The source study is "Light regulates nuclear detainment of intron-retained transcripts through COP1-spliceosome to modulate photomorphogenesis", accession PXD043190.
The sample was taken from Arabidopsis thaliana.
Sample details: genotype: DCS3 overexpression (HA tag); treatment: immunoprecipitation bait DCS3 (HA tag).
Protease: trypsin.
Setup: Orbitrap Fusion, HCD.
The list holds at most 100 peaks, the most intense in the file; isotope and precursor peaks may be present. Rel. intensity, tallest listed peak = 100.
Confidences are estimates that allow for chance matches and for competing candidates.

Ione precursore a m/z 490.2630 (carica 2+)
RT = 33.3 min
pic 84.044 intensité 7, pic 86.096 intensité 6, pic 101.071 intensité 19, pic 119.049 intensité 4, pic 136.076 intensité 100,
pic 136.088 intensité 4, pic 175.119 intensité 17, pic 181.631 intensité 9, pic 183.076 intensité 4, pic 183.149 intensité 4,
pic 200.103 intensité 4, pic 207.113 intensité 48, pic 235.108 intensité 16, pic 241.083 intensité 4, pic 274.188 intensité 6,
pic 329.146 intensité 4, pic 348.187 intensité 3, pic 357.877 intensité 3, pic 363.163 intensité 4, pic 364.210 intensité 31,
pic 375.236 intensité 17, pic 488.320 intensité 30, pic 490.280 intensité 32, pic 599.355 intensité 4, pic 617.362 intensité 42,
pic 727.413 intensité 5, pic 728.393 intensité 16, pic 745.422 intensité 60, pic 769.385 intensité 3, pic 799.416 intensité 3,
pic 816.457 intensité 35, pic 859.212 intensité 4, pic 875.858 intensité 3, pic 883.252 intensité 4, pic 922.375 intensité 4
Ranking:
1. YAQELTVR (0.99)
Modified residues: none; Molecular formula: C43H70N12O14; Theoretical neutral mass: 978.5134 Da; Error: -2.0 ppm; Matched intensity: 84%; Residues whose order the peaks leave open: none
Fragment matches: imm E-H2O (84.04), imm L/I (86.10), imm Q (101.07), imm Y (136.08), y1 (175.12), int(AQ) (200.10), a2 (207.11), b2 (235.11), y2 (274.19), int(AQE) (329.15), b3 (363.16), y6-H2O²⁺ (364.21), y3 (375.24), y4 (488.32), y5-H2O (599.36), y5 (617.36), y6-H2O (727.41), y6-NH3 (728.39), y6 (745.42), y7 (816.46)